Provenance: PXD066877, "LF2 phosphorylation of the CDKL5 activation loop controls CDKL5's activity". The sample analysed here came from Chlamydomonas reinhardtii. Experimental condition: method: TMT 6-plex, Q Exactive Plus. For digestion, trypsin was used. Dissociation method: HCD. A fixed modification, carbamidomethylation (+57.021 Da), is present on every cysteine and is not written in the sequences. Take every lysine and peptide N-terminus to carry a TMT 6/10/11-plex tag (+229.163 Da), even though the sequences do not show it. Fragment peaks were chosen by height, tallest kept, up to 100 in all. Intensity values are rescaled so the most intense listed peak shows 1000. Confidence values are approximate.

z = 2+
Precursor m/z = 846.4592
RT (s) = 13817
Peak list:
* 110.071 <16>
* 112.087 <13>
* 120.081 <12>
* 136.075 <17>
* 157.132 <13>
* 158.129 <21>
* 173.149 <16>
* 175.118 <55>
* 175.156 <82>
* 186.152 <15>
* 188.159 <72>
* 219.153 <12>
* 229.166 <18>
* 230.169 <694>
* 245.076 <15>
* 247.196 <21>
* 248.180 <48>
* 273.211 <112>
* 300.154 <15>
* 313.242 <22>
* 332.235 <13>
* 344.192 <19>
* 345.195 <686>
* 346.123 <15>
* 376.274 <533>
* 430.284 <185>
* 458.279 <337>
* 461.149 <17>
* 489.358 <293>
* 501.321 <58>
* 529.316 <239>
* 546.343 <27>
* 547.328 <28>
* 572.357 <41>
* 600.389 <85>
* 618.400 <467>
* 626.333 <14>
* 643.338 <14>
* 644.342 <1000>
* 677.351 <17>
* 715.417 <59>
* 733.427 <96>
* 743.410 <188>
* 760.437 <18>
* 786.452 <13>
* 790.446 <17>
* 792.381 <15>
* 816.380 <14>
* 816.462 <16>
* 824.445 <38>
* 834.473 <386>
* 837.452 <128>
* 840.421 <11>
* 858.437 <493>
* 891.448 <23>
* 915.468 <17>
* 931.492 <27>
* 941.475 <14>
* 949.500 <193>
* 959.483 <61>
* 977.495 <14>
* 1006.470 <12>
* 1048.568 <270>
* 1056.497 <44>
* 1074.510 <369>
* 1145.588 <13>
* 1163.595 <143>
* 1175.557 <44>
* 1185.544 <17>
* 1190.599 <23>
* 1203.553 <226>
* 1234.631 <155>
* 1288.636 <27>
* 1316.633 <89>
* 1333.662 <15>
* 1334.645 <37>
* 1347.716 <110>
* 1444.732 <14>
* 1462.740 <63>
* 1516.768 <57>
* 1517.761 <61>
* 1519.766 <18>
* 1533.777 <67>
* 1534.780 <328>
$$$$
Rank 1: DLADVDTDELK
Confidence: 99%
Mods: only the fixed ones; Molecular formula: C67[13C]8H124N14[15N]2O27; Monoisotopic mass: 1690.9031 Da; Mass error: +0.4 ppm; Matched intensity: 83%; Cleavages seen: 10 of 10; Organism: Chlamydomonas reinhardtii; Residues whose order the peaks leave open: none
Peak assignments: 644.342 (b4), 230.169 (intact tag), 345.195 (b1), 376.274 (y1), 858.437 (b6), 618.400 (y3), 834.473 (y5), 1074.510 (b8), 458.279 (b2), 489.358 (y2), 1048.568 (y7), 529.316 (b3), 1203.553 (b9), 949.500 (y6), 743.410 (b5), 430.284 (a2), 1234.631 (y9), 1163.595 (y8), 837.452 (p-H2O^2), 1347.716 (y10), 733.427 (y4), 1316.633 (b10), 600.389 (y3-H2O), 959.483 (b7), 715.417 (y4-H2O), 501.321 (a3), 1056.497 (b8-H2O), 1175.557 (a9), 931.492 (y6-H2O), 1288.636 (a10), 1185.544 (b9-H2O), 461.149 (int DTDE), 816.462 (y5-H2O), 300.154 (int LAD), 245.076 (int DE), 346.123 (int TDE), 941.475 (b7-H2O), 626.333 (b4-H2O), 1145.588 (y8-H2O), 840.421 (b6-H2O)